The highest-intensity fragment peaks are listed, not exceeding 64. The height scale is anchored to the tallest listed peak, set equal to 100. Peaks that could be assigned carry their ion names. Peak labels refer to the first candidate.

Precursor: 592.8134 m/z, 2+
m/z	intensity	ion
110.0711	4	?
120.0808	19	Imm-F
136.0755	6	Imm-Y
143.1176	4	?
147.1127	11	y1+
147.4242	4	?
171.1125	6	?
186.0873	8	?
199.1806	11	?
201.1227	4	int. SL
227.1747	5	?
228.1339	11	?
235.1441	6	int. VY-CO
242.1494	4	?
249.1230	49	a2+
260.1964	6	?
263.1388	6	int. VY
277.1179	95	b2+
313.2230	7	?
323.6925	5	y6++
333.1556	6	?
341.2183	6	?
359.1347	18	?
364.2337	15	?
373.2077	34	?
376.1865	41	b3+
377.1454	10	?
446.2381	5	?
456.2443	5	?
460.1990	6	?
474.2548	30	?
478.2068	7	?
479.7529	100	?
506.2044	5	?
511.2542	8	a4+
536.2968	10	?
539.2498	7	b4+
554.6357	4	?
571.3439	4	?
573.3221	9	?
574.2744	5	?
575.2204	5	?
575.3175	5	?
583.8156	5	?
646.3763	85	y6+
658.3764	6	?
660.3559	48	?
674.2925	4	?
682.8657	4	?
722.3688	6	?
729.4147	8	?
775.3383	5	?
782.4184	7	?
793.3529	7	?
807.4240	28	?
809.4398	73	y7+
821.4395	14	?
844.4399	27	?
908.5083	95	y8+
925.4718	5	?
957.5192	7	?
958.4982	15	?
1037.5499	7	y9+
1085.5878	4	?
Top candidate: FEVYPTSLTK (confidence 98%)
Modified residues: none | Matched intensity: 48% | Bond coverage: 5 of 9 | Measured neutral mass: 1183.612 Da
Probably co-isolated: VGALDASPVDLK, charge 2, m/z 592.83; its peaks: 228.1339 is b3+, 260.1964 is y2+, 341.2183 is b4+, 456.2443 is b5+, 571.3439 is y5+, 658.3764 is y6+, 729.4147 is y7+, 844.4399 is y8+, 957.5192 is y9+, 1085.5878 is y11+

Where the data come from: Sample conditions: run type: standard. These are HCD spectra. No biological sample was used; the peptides were synthesised.